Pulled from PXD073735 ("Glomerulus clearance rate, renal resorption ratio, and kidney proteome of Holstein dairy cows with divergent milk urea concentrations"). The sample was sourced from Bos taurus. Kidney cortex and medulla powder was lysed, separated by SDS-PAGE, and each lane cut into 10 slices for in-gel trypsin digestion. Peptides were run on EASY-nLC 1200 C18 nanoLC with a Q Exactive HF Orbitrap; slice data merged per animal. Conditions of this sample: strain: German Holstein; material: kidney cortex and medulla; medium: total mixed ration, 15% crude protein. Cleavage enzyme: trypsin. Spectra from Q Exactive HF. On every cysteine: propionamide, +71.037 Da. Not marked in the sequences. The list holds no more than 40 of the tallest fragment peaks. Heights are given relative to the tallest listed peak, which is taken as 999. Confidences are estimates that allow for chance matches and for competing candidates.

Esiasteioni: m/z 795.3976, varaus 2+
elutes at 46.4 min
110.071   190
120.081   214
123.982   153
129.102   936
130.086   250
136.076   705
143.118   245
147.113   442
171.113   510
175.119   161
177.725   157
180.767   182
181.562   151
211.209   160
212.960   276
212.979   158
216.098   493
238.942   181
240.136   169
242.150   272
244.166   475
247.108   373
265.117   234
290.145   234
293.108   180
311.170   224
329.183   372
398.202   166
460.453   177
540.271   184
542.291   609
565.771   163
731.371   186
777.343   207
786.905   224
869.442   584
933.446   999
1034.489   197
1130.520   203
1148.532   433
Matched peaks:
m/z 147.113: y1
m/z 244.166: y2
m/z 542.291: y5
m/z 933.446: y8
m/z 1034.489: y9
m/z 1148.532: y10
m/z 171.113: b2
m/z 242.150: b3
m/z 329.183: b4
m/z 129.102: y1-H2O
m/z 130.086: y1-NH3
m/z 1130.520: y10-H2O
m/z 565.771: y10-H2O²⁺
m/z 311.170: b4-H2O
m/z 143.118: a2
m/z 216.098: internal-NT
m/z 120.081: immonium F
Assignment: AVASLNTPFM[Oxidation]PSNPK
Probability: 0.90
Mass error: -7.1 ppm; Explained intensity: 57%; Observed mass: 1588.781 Da; Stretches of unproven order: A1-V2, P8-M10, P11-N13